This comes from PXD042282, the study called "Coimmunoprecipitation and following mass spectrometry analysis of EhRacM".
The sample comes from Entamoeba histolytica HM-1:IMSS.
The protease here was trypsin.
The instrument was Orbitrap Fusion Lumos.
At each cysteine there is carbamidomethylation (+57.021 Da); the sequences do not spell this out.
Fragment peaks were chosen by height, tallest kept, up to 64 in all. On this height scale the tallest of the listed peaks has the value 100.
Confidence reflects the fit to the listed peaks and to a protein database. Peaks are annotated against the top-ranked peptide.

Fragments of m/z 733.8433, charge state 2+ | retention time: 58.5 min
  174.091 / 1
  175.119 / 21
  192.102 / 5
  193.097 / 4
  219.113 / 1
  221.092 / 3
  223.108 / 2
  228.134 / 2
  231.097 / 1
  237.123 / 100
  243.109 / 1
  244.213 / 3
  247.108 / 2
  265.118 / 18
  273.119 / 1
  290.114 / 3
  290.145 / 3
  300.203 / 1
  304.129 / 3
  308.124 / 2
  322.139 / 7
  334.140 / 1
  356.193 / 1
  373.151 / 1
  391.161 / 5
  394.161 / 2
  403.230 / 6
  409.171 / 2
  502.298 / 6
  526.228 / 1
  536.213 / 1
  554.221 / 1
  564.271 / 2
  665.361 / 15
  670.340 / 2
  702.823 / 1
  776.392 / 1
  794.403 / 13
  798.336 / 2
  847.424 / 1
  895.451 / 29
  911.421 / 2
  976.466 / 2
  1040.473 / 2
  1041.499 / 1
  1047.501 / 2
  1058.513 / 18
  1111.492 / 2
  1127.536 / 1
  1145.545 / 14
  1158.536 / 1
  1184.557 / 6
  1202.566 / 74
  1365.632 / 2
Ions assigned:
- 175.12: y1 +R
- 290.15: y2 +D
- 403.23: y3 +I
- 502.30: y4 +V
- 665.36: y5 +Y
- 794.40: y6 +E
- 895.45: y7 +T
- 1058.51: y8 +Y
- 1145.55: y9 +S
- 1202.57: y10 +G
- 1365.63: y11 +Y
- 265.12: b2 +TY
- 322.14: b3 +G
- 409.17: b4 +S
- 273.12: y2-NH3
- 776.39: y6-H2O
- 1127.54: y9-H2O
- 564.27: y9-H2O(2+)
- 1184.56: y10-H2O
- 247.11: b2-H2O
- 304.13: b3-H2O
- 391.16: b4-H2O
- 554.22: b5-H2O
- 237.12: a2
- 193.10: int YG-CO
- 221.09: int YG
- 231.10: int TE
- 290.11: int YGS-H2O
- 308.12: int YGS
- 394.16: int YTE
Putative peptide: TYGSYTEYVIDR
Confidence in the match: very strong, 99%
Modified residues: none
Chemical formula: C66H95N15O23
Precursor error: -0.3 ppm
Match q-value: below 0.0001
Source protein: ethanolamine kinase (EHI_152340, C4LSS1)
Species: Entamoeba histolytica
Measured neutral mass: 1465.672 Da
Residues whose order the peaks leave open: none